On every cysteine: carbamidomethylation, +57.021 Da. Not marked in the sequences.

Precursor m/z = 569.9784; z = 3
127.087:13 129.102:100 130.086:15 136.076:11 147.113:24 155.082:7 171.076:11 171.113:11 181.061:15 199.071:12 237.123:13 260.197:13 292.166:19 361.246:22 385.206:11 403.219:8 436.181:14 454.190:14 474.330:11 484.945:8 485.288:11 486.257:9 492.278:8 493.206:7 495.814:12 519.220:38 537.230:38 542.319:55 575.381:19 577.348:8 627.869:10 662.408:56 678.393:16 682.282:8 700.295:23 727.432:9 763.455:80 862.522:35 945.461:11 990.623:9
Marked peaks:
147.113 y1
260.197 y2
361.246 y3
474.330 y4
575.381 y5
662.408 y6
763.455 y7
862.522 y8
990.623 y9
495.814 y9^2
577.348 y10^2
627.869 y11^2
678.393 y12^2
199.071 b2
454.190 b5
945.461 b9
129.102 y1-H2O
130.086 y1-NH3
181.061 b2-H2O
436.181 b5-H2O
537.230 b6-H2O
700.295 b7-H2O
171.076 a2
127.087 int(GP-CO)
155.082 int(GP)
292.166 int(YK)
403.219 int(TSTL)
136.076 Imm-Y
Sequence: (-18.01)-ESGPTTYKVTSTLTIK
Conf.: favoured, 75%

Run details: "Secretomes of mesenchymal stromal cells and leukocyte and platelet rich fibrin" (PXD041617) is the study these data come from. The analysed material came from Homo sapiens. Proteins were digested with trypsin. Instrument used: LTQ Orbitrap Elite. Fragmentation used: HCD.